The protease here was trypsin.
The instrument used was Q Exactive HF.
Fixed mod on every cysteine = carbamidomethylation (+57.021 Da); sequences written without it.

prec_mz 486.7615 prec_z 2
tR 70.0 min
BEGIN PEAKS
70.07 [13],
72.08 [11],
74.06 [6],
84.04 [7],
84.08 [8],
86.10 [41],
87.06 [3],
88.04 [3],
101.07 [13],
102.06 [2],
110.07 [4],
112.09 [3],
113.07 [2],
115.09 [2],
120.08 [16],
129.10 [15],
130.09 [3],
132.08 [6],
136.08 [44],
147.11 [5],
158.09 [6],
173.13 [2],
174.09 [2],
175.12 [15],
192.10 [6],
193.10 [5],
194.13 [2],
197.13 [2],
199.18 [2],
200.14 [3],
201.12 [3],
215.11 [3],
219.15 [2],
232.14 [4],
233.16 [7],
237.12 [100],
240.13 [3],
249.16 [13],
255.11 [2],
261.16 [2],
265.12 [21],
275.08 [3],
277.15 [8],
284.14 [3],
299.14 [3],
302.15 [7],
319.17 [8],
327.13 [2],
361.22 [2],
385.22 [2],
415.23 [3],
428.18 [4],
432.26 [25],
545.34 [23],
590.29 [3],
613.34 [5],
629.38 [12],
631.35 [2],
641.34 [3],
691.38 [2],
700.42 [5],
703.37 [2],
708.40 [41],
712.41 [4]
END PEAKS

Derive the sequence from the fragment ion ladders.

Given a precursor m/z of 486.7615 and a charge of 2+, the neutral mass equals 971.508 Da.

y ions read from the C-terminal end; the starting point is water plus a proton (19.018):
y1 175.12: +156.10 = R
y2 232.14: +57.02 = G
y3 319.17: +87.03 = S
y4 432.26: +113.09 = L/I
y5 545.34: +113.08 = L/I
y6 708.40: +163.06 = Y
Interval from the last y ion to the full peptide (MH+): 264.12 = a gap (could be T + Y, in either order)

b ions read from the N-terminal end; the starting point is a proton (1.007):
b2 265.12: +264.11 = a gap (could be T + Y, in either order)
b3 428.18: +163.06 = Y

The steps fix {264.11}YLLSGR, where a mass stands for residues that they leave open. I and L are not distinguished.

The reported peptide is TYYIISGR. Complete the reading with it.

TY accounts for the 264.11 gap (calc. 264.111).
Peptide mass: 971.508 Da (calculated).

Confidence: 0.98
Fragment annotation: 74.06 [a1]; 86.10 [L/I immonium]; 112.09 [R-NH3 immonium]; 136.08 [Y immonium]; 158.09 [y1-NH3]; 173.13 [int(IS-CO)]; 175.12 [y1]; 201.12 [int(IS)]; 215.11 [y2-NH3]; 232.14 [y2]; 237.12 [a2]; 249.16 [int(YI-CO)]; 265.12 [b2]; 277.15 [int(YI)]; 299.14 [int(YY-CO)]; 302.15 [y3-NH3]; 319.17 [y3]; 327.13 [int(YY)]; 415.23 [y4-NH3]; 428.18 [b3]; 432.26 [y4]; 545.34 [y5]; 691.38 [y6-NH3]; 708.40 [y6]
Likely co-fragmented peptide: RVEQQLINDVSR, charge 3, m/z 486.27; its peaks: 361.22 [y3]; 385.22 [b3]; 590.29 [y5]; 641.34 [b5]